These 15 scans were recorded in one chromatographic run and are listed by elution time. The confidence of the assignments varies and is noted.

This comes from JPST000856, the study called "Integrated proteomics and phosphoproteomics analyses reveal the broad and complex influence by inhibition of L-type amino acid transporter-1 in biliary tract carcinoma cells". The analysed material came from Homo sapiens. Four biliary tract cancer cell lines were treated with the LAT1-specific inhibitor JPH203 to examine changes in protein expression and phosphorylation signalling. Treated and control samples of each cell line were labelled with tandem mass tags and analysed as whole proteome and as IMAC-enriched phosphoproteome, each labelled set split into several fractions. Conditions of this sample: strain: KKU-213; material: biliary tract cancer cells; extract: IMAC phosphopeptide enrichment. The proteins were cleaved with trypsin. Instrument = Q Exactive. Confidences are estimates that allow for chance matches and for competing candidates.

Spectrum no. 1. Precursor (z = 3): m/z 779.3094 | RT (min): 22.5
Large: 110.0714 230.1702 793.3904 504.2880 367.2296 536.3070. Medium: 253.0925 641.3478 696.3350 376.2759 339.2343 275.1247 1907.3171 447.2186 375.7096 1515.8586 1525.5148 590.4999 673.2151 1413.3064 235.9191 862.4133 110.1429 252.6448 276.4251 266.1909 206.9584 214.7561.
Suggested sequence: [TMT6plex]-HHHHDS[Phospho]DSNS[Phospho]PC[Carbamidomethyl]C[Carbamidomethyl]K[TMT6plex] (0.50); or [TMT6plex]-HHHHDSDS[Phospho]NS[Phospho]PC[Carbamidomethyl]C[Carbamidomethyl]K[TMT6plex] (0.40); or [TMT6plex]-HHHHDS[Phospho]DS[Phospho]NSPC[Carbamidomethyl]C[Carbamidomethyl]K[TMT6plex] (0.05)
Taxon: Homo sapiens | Observed mass: 2334.906 Da
Fragment ions (best match):
mz,ion
110.07,imm(H)
230.17,whole tag
252.64,b_2++
253.09,int HD
275.12,int HH
339.23,a_1
367.23,b_1
376.28,y_1
447.22,b_5++
504.29,b_2
536.31,y_2
641.35,b_3
696.34,y_3
793.39,y_4
862.41,y_5-H3PO4
1525.51,b_10-H2O

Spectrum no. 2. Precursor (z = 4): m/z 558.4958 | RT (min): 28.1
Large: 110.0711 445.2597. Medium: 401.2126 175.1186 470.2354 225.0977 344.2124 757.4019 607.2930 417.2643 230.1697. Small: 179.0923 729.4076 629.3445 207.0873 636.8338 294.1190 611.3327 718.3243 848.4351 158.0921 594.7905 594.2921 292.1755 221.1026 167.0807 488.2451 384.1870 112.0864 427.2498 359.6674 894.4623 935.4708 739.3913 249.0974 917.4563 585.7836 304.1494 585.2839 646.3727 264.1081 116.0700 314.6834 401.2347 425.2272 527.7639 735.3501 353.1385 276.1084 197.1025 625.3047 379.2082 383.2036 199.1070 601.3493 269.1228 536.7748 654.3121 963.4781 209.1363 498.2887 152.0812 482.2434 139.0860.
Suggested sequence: [TMT6plex]-NTPSQHS[Phospho]HSIQHS[Phospho]PER (0.98)
Formula: C83[13C]4H138N29[15N]O35P2 | Calculated monoisotopic mass: 2229.9521 Da | Taxon: Homo sapiens | Observed mass: 2229.954 Da
Fragment ions:
mz,ion
110.07,imm(H)
112.09,imm(R-NH3)
158.09,y_1-NH3
175.12,y_1
197.10,int HS-CO
199.11,int TP
207.09,int HS-H2O
225.10,int HS
230.17,whole tag
304.15,y_5-H3PO4++
344.21,b_1
353.14,y_5++
379.21,int IQH
383.20,y_3-H2O
384.19,y_3-NH3
401.21,y_3
417.26,a_2
427.25,b_2-H2O
445.26,b_2
470.24,y_4-H3PO4
482.24,b_7-H3PO4++
594.29,b_9-H3PO4++
594.79,b_9-H3PO4++ M+1
601.35,a_4
607.29,y_5-H3PO4
611.33,b_4-H2O
629.34,b_4
729.41,a_5
735.35,y_6-H3PO4
739.39,b_5-H2O
757.40,b_5
848.44,y_7-H3PO4
894.46,b_6
935.47,y_8-H3PO4
963.48,b_7-H3PO4

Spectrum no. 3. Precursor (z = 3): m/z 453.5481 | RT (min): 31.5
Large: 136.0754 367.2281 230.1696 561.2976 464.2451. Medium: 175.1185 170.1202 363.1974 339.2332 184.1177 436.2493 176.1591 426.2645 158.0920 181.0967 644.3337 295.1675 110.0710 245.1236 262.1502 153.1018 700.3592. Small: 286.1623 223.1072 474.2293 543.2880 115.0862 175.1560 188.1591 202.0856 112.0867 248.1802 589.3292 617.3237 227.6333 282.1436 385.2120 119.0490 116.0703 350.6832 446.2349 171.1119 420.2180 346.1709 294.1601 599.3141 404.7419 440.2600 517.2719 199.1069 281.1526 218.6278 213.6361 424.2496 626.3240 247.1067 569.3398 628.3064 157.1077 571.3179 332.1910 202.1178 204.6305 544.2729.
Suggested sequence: [TMT6plex]-HSYT[Phospho]PTTSR (0.95)
Formula: C52[13C]4H89N15[15N]O21P | Calculated monoisotopic mass: 1357.6230 Da | Taxon: Homo sapiens | Observed mass: 1357.622 Da
Fragment ions:
mz,ion
110.07,imm(H)
112.09,imm(R-NH3)
136.08,imm(Y)
157.11,y_1-H2O
158.09,y_1-NH3
171.11,int PT-CO
175.12,y_1
181.10,int PT-H2O
184.12,b_1++
199.11,int PT
218.63,b_2-H2O++
227.63,b_2++
230.17,whole tag
245.12,y_2-NH3
262.15,y_2
281.15,y_5++
339.23,a_1
346.17,y_3-NH3
350.68,b_4-H3PO4++
363.20,y_3
367.23,b_1
426.26,a_2
436.25,b_2-H2O
446.23,y_4-H2O
464.25,y_4
543.29,y_5-H2O
544.27,y_5-NH3
561.30,y_5
589.33,a_3
599.31,b_3-H2O
617.32,b_3
644.33,y_6-H3PO4
700.36,b_4-H3PO4

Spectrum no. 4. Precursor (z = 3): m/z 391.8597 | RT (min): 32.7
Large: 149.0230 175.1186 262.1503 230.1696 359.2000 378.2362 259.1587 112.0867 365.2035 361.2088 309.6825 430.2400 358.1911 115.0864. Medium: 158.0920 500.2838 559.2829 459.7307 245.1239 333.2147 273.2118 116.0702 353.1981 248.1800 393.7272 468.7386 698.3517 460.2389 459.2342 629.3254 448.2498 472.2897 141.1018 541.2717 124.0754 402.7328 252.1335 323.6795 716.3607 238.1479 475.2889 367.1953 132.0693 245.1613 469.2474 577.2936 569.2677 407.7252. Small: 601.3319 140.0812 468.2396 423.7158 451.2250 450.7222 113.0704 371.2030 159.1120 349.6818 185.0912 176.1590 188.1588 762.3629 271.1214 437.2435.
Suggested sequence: [TMT6plex]-MRES[Phospho]VSR (0.85); or [TMT6plex]-MRESVS[Phospho]R (0.10)
Formula: C41[13C]4H82N14[15N]O17PS | Calculated monoisotopic mass: 1172.5576 Da | Taxon: Homo sapiens | Observed mass: 1172.557 Da
Fragment ions (best match):
mz,ion
112.09,imm(R-NH3)
158.09,y_1-NH3
175.12,y_1
230.17,whole tag
245.12,y_2-NH3
259.16,b_2++
262.15,y_2
323.68,b_3++
333.21,a_1
358.19,b_4-H3PO4++
359.20,prec-H3PO4+++
361.21,b_1
407.73,b_5-H3PO4++
430.24,y_4-H3PO4
500.28,b_2-NH3
559.28,y_5-H3PO4
629.33,b_3-NH3

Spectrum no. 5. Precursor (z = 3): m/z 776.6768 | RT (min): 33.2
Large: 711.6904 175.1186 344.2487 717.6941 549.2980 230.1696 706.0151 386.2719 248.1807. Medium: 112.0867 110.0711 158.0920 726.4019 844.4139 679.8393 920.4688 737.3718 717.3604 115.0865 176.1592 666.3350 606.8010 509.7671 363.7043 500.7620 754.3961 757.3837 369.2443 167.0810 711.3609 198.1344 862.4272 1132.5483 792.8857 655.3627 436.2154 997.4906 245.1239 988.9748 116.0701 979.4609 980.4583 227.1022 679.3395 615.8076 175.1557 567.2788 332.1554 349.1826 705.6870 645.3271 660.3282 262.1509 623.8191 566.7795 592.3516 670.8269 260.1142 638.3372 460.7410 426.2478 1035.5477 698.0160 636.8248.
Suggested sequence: [TMT6plex]-RHC[Carbamidomethyl]APS[Phospho]PDRS[Phospho]PELSSSR (0.90); or [TMT6plex]-RHC[Carbamidomethyl]APS[Phospho]PDRSPELS[Phospho]SSR (0.05)
Formula: C85[13C]4H149N30[15N]O36P2S | Calculated monoisotopic mass: 2327.0082 Da | Taxon: Homo sapiens | Observed mass: 2327.009 Da
Fragment ions (best match):
mz,ion
110.07,imm(H)
112.09,imm(R-NH3)
158.09,y_1-NH3
175.12,y_1
230.17,whole tag
245.12,y_2-NH3
262.15,y_2
332.16,y_3-NH3
349.18,y_3
386.27,b_1
436.22,y_4
460.74,b_6-H3PO4++
500.76,y_9-H3PO4++
549.30,y_5
566.78,b_8-H3PO4++
567.28,b_8-H3PO4++ M+1
606.80,y_11-H3PO4++
655.36,a_3
660.33,y_6-H2O
666.34,b_3-NH3
726.40,a_4
737.37,b_4-NH3
754.40,b_4
757.38,y_7-H2O
844.41,y_8-H3PO4
920.47,b_6-H3PO4
1132.55,b_8-H3PO4

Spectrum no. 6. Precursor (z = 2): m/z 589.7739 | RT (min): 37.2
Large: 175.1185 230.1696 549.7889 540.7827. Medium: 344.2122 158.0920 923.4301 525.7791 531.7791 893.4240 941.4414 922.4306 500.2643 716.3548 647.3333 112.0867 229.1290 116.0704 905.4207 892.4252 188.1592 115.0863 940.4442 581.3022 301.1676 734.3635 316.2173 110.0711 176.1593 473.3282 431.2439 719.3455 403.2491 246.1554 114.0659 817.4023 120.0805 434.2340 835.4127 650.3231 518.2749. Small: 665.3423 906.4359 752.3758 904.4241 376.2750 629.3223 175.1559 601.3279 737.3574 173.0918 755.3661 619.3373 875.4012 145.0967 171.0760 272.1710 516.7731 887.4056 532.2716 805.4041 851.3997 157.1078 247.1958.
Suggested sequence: [TMT6plex]-NSS[Phospho]FSTAR (0.60); or [TMT6plex]-NSSFST[Phospho]AR (0.25); or [TMT6plex]-NSSFS[Phospho]TAR (0.10)
Taxon: Homo sapiens | Observed mass: 1177.533 Da
Fragment ions (best match):
mz,ion
112.09,imm(R-NH3)
120.08,imm(F)
157.11,y_1-H2O
158.09,y_1-NH3
175.12,y_1
229.13,y_2-NH3
230.17,whole tag
246.16,y_2
316.22,a_1
344.21,b_1
403.25,a_2
431.24,b_2
434.23,y_4
500.26,b_3-H3PO4
540.78,prec-H3PO4++
581.30,y_5
647.33,b_4-H3PO4
650.32,y_6-H3PO4
734.36,b_5-H3PO4
737.36,y_7-H3PO4
835.41,b_6-H3PO4

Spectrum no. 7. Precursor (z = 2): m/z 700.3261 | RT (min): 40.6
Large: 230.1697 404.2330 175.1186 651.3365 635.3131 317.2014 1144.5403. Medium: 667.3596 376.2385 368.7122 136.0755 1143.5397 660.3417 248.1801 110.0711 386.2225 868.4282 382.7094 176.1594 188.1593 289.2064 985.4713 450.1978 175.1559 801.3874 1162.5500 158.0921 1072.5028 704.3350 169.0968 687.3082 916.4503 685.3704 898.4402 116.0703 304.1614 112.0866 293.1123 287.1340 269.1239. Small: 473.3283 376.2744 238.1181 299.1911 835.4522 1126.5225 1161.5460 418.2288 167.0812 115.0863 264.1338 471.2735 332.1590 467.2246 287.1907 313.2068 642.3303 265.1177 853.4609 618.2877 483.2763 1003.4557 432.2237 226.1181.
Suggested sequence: [TMT6plex]-SSPPS[Phospho]PAYER (0.98)
Formula: C55[13C]4H92N14[15N]O22P | Calculated monoisotopic mass: 1398.6384 Da | Taxon: Homo sapiens | Observed mass: 1398.638 Da
Fragment ions:
mz,ion
112.09,imm(R-NH3)
136.08,imm(Y)
158.09,y_1-NH3
169.10,int PA
175.12,y_1
230.17,whole tag
265.12,int YE-CO
287.13,y_2-NH3
289.21,a_1
293.11,int YE
304.16,y_2
317.20,b_1
332.16,int PAY
376.24,a_2
386.22,b_2-H2O
404.23,b_2
450.20,y_3-NH3
467.22,y_3
483.28,b_3-H2O
618.29,y_5-NH3
635.31,y_5
651.34,prec-H3PO4++
667.36,b_5-H3PO4
704.34,y_6-H3PO4
801.39,y_7-H3PO4
835.45,b_7-H3PO4
898.44,y_8-H3PO4
985.47,y_9-H3PO4

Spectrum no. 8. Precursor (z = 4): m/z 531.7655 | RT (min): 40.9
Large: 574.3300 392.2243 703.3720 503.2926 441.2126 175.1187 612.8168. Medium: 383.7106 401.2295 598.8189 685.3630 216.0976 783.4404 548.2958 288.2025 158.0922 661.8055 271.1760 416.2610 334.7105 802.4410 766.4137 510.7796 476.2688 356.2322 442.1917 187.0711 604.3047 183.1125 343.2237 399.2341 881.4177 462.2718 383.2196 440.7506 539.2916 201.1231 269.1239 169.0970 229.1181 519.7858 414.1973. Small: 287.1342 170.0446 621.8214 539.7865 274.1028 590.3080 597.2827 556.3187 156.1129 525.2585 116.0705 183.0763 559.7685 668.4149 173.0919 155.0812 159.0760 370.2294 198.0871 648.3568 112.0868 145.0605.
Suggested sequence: [TMT6plex]-RRGS[Phospho]DPASGEVEASQLR (0.99)
Formula: C80[13C]4H144N28[15N]O33P | Calculated monoisotopic mass: 2123.0323 Da | Taxon: Homo sapiens | Observed mass: 2123.033 Da
Fragment ions:
mz,ion
112.09,imm(R-NH3)
145.06,int SG
158.09,y_1-NH3
159.08,int AS
169.10,int PA
175.12,y_1
187.07,int GE
198.09,int SQ-H2O
201.12,int EV-CO
216.10,int SQ
229.12,int EV
269.12,int ASQ-H2O
271.18,y_2-NH3
274.10,int SGE
287.13,int ASQ
288.20,y_2
334.71,b_4-H3PO4++
392.22,b_5-H3PO4++
399.23,y_3-NH3
416.26,y_3
440.75,b_6-H3PO4++
441.21,b_5++
442.19,int PASGE
476.27,b_7-H3PO4++
503.29,y_4
519.79,b_8-H3PO4++
525.26,b_7++
548.30,b_9-H3PO4++
556.32,y_5-H2O
559.77,b_8-H2O++
574.33,y_5
597.28,b_9++
612.82,b_10-H3PO4++
661.81,b_10++
668.41,b_4-H3PO4
685.36,y_6-H2O
703.37,y_6
783.44,b_5-H3PO4
802.44,y_7
881.42,b_5

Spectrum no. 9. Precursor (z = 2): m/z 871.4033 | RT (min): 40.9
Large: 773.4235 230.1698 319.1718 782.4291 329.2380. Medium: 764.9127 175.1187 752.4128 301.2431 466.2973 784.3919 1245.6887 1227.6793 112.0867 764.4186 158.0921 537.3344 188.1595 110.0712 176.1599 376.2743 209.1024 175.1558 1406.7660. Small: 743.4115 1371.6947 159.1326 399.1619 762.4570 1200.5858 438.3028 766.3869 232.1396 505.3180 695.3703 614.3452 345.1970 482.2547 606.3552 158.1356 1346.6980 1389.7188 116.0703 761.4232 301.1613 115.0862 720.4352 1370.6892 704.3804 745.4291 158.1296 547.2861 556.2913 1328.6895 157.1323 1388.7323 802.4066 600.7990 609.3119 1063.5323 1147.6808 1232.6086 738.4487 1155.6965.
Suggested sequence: [TMT6plex]-VHAS[Phospho]RPAS[Phospho]LDSGR (0.95); or [TMT6plex]-VHAS[Phospho]RPASLDS[Phospho]GR (0.05)
Formula: C63[13C]4H115N22[15N]O27P2 | Calculated monoisotopic mass: 1740.7913 Da | Taxon: Homo sapiens | Observed mass: 1740.792 Da
Fragment ions (best match):
mz,ion
110.07,imm(H)
112.09,imm(R-NH3)
158.09,y_1-NH3
175.12,y_1
230.17,whole tag
232.14,y_2
301.16,y_3-H2O
301.24,a_1
319.17,y_3
329.24,b_1
438.30,a_2
466.30,b_2
537.33,b_3
547.29,y_5
606.36,b_4-H3PO4
762.46,b_5-H3PO4
784.39,y_8-H3PO4

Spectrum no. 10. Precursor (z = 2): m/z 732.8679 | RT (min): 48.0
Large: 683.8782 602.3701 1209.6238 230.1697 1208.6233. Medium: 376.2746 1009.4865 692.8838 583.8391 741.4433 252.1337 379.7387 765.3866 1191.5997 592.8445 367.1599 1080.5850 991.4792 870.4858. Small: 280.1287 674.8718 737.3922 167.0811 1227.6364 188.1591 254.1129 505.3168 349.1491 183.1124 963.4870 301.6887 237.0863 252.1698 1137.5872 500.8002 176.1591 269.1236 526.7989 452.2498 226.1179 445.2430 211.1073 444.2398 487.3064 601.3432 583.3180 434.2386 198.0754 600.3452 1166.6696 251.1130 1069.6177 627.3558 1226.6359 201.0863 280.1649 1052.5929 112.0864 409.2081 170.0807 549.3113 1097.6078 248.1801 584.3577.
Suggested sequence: [Acetyl]-ASPS[Phospho]LERPEK[TMT6plex] (0.85); or [Acetyl]-AS[Phospho]PSLERPEK[TMT6plex] (0.15)
Formula: C57[13C]4H103N15[15N]O23P | Calculated monoisotopic mass: 1463.7224 Da | Taxon: Homo sapiens | Observed mass: 1463.721 Da
Fragment ions (best match):
mz,ion
112.09,imm(R-NH3)
201.09,b_2
230.17,whole tag
280.13,b_3-H2O
367.16,b_4-H3PO4
376.27,y_1
487.31,y_2-H2O
500.80,y_6++
505.32,y_2
583.84,y_8-H3PO4++
584.36,y_3-H2O
602.37,y_3
627.36,y_9-H3PO4++
683.88,prec-H3PO4++
741.44,y_4-NH3
765.39,b_7-H3PO4
870.49,y_5-NH3
991.48,b_9-H3PO4
1069.62,y_7-H3PO4
1166.67,y_8-H3PO4

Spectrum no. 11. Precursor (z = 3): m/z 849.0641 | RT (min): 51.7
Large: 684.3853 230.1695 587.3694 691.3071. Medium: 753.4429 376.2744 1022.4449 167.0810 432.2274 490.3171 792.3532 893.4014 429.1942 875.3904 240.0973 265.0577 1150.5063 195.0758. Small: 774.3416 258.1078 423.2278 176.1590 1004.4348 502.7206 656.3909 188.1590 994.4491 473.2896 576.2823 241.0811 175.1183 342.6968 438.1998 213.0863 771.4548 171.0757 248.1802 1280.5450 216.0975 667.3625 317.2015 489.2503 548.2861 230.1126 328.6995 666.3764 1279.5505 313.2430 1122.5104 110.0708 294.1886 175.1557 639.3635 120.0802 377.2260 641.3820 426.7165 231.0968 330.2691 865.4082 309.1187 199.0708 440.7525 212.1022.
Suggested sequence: [TMT6plex]-SDGSDTTEQESTNLPS[Phospho]PNK[TMT6plex] (0.99)
Formula: C95[13C]8H168N25[15N]2O45P | Calculated monoisotopic mass: 2544.1634 Da | Taxon: Homo sapiens | Observed mass: 2544.170 Da
Fragment ions:
mz,ion
212.10,int PN
213.09,int TE-H2O
216.10,int TN
230.11,int EQ-CO
230.17,whole tag
231.10,int TE
240.10,int EQ-H2O
258.11,int EQ
265.06,int PS[Phospho]
294.19,y_3++
317.20,b_1
328.70,y_4-H3PO4++
376.27,y_1
377.23,y_5-H3PO4++
432.23,b_2
473.29,y_2-NH3
489.25,b_3
490.32,y_2
548.29,a_4
576.28,b_4
587.37,y_3
656.39,y_4-H3PO4
691.31,b_5
753.44,y_5-H3PO4
774.34,b_6-H2O
792.35,b_6
865.41,a_7
875.39,b_7-H2O
893.40,b_7
994.45,a_8
1004.43,b_8-H2O
1022.44,b_8
1122.51,a_9
1150.51,b_9
1279.55,b_10
1280.55,b_10 M+1

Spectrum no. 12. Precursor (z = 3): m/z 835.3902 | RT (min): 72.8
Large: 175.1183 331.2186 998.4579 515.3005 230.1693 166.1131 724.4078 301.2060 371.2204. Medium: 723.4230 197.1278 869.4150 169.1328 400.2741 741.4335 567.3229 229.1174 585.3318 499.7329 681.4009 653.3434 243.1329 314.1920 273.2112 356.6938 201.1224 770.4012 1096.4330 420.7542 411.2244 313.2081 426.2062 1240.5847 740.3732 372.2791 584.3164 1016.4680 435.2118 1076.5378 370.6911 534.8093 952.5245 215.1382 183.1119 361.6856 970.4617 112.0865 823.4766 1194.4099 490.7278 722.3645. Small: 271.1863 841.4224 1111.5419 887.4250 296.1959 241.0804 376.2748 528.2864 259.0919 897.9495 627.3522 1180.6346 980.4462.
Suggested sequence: [TMT6plex]-AVDS[Phospho]S[Phospho]SEEIEVEVPVVDRR (0.45); or [TMT6plex]-AVDS[Phospho]SS[Phospho]EEIEVEVPVVDRR (0.35); or [TMT6plex]-AVDSS[Phospho]S[Phospho]EEIEVEVPVVDRR (0.20)
Taxon: Homo sapiens | Observed mass: 2503.149 Da
Fragment ions (best match):
mz,ion
112.09,imm(R-NH3)
166.11,y_2++
169.13,int VP-CO
175.12,y_1
197.13,int VP
201.12,int EV-CO
215.14,int EI-CO
229.12,int EV
230.17,whole tag
241.08,int EE-H2O
243.13,int EI
259.09,int EE
273.21,a_1
296.20,int VPV
301.21,b_1
313.21,y_2-H2O
314.19,y_2-NH3
331.22,y_2
371.22,y_6++
372.28,a_2
400.27,b_2
411.22,int PVVD
420.75,y_7++
515.30,b_3
528.29,y_4-NH3
534.81,y_9++
567.32,int PVVDR
584.32,b_4-H3PO4
627.35,y_5-NH3
723.42,y_6-H2O
724.41,y_6-NH3
741.43,y_6
823.48,y_7-NH3
952.52,y_8-NH3
1096.43,b_8-H3PO4
1180.63,y_10-NH3
1194.41,b_8

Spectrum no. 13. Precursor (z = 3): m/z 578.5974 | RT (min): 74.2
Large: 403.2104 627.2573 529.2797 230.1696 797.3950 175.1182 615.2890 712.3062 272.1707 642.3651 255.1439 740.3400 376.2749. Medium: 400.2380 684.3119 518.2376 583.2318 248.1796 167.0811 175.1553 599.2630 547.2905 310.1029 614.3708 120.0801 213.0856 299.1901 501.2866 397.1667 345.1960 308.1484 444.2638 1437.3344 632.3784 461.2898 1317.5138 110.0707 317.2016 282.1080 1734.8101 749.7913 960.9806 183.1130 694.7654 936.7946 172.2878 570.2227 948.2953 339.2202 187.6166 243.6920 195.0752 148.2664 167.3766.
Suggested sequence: [TMT6plex]-ST[Phospho]ELVLS[Phospho]PDMPR (0.65); or [TMT6plex]-S[Phospho]TELVLS[Phospho]PDMPR (0.35)
Taxon: Homo sapiens | Observed mass: 1732.770 Da
Fragment ions (best match):
mz,ion
175.12,y_1
213.09,int PD
230.17,whole tag
255.14,y_2-NH3
272.17,y_2
308.15,y_5++
317.20,b_1
400.24,b_2-H3PO4
403.21,y_3
518.24,y_4
529.28,b_3-H3PO4
599.26,a_3
615.29,y_5
627.26,b_3
642.37,b_4-H3PO4
684.31,y_6-H3PO4
740.34,b_4
797.40,y_7-H3PO4

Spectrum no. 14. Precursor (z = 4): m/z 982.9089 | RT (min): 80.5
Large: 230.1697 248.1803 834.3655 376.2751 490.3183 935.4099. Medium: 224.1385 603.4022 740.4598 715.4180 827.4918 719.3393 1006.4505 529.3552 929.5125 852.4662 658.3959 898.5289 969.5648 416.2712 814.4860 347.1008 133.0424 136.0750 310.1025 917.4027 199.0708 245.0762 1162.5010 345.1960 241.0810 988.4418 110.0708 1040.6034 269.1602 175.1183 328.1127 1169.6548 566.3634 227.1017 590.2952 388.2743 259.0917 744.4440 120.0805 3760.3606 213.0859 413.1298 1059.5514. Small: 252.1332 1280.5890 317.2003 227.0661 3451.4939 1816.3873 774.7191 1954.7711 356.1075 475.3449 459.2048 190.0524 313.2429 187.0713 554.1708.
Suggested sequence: [TMT6plex]-DGSTEDTASS[Phospho]LC[Carbamidomethyl]GEEDT[Phospho]EDEELEAAASHLNK[TMT6plex] (0.65); or [TMT6plex]-DGSTEDTAS[Phospho]SLC[Carbamidomethyl]GEEDT[Phospho]EDEELEAAASHLNK[TMT6plex] (0.30); or [TMT6plex]-DGSTEDTAS[Phospho]S[Phospho]LC[Carbamidomethyl]GEEDTEDEELEAAASHLNK[TMT6plex] (0.05)
Taxon: Homo sapiens | Observed mass: 3927.606 Da
Fragment ions (best match):
mz,ion
110.07,imm(H)
133.04,imm(C(cam))
187.07,int GE
227.07,int ED-H2O
230.17,whole tag
241.08,int EE-H2O
245.08,int ED
259.09,int EE
317.20,a_1
345.20,b_1
347.10,int C[Carbamidomethyl]GE
376.28,y_1
490.32,y_2
590.30,b_4
603.40,y_3
719.34,b_5
740.46,y_4
827.49,y_5
834.37,b_6
898.53,y_6
917.40,b_7-H2O
935.41,b_7
969.56,y_7
988.44,b_8-H2O
1006.45,b_8
1040.60,y_8
1162.50,b_10-H3PO4
1169.65,y_9

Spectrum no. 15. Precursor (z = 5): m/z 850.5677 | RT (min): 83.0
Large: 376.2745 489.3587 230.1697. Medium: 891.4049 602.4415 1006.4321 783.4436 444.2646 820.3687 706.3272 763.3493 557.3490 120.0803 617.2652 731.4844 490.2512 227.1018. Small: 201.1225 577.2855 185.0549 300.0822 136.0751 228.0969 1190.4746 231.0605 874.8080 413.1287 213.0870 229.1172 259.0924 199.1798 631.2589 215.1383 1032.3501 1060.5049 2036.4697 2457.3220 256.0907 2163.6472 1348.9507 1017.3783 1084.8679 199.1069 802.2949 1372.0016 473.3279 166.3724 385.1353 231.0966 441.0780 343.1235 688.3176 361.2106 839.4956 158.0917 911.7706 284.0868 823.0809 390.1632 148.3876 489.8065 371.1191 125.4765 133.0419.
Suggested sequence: [TMT6plex]-MESEGGADDS[Phospho]AEEGDLLDDDDNEDRGDDQLELIK[TMT6plex] (0.90)
Formula: C162[13C]8H269N42[15N]2O78PS | Calculated monoisotopic mass: 4247.8103 Da | Taxon: Homo sapiens | Observed mass: 4247.802 Da
Fragment ions:
mz,ion
201.12,int DL-CO
229.12,int DL
230.17,whole tag
231.06,int DD
231.10,int EE-CO
259.09,int EE
361.21,b_1
376.27,y_1
489.36,y_2
490.25,b_2
577.29,b_3
602.44,y_3
688.32,b_4-H2O
706.33,b_4
731.48,y_4
763.35,b_5
820.37,b_6
891.40,b_7
1006.43,b_8
1190.47,b_10-H3PO4